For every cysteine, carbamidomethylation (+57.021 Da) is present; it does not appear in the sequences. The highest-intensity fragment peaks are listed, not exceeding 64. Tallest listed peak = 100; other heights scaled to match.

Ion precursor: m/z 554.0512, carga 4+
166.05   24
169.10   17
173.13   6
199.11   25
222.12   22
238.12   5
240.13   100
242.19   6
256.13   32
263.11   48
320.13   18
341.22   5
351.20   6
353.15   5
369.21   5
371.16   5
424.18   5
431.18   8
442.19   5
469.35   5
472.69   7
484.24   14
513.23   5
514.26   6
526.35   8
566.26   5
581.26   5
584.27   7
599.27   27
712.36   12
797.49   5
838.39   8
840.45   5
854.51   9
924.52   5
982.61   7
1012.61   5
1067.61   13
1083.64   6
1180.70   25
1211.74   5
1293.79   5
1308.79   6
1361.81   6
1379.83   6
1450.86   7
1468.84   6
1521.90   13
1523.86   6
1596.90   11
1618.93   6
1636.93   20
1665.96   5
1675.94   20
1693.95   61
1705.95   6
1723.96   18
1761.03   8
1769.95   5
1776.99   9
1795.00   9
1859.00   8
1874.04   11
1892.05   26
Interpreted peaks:
- y1, 166.05
- y2, 263.11
- y3, 320.13
- y18, 1859.00
- b16(2+), 854.51
- y2-CH4SO, 199.11
- y3-CH4SO, 256.13
- y4-CH4SO, 371.16
- y5-CH4SO, 442.19
- y6-CH4SO, 513.23
- y7-CH4SO, 584.27
- y10-CH4SO, 924.52
- y12-CH4SO, 1180.70
- y13-CH4SO, 1293.79
- y16-CH4SO, 1636.93
- y17-CH4SO, 1723.96
- y17-H2O, 1769.95
- y18-CH4SO, 1795.00
- y19-CH4SO, 1892.05
- b2-H2O, 240.13
- b3-H2O(2+), 169.10
- b8-H2O, 838.39
- b17-H2O, 1761.03
- int PASL, 369.21
- int SLDD, 431.18
- int IKKV, 469.35
- int PASLD, 484.24
- int PASLDD, 599.27
Top candidate: EKPASLDDIKKVIKAAADGPM(ox)
Assignment confidence: 90%
Mods: oxidation on M21 | Elemental formula: C96H165N25O32S | Mass error: -0.7 ppm | Explained intensity: 60% | Precursor neutral mass: 2212.176 Da | Cleavage: one end was not made by the enzyme | Order not fixed by the main ion series: E1-P3, A4-A16, A17-D18

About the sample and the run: Organism of origin: Caenorhabditis elegans. Sample details: strain: syp-4::ha(ie29); gfp::cosa-1(meIs8); genotype: HA-tagged SYP-4, GFP-tagged COSA-1; material: meiotic nuclei from germline; time: young adult (48 hours after L1); medium: peptone-enriched nematode growth medium with E. coli OP50; treatment: bait: anti-HA antibody (SYP-4::HA); extract: anti-HA immunoprecipitation, in-gel digestion. Proteins were cut into peptides with chymotrypsin.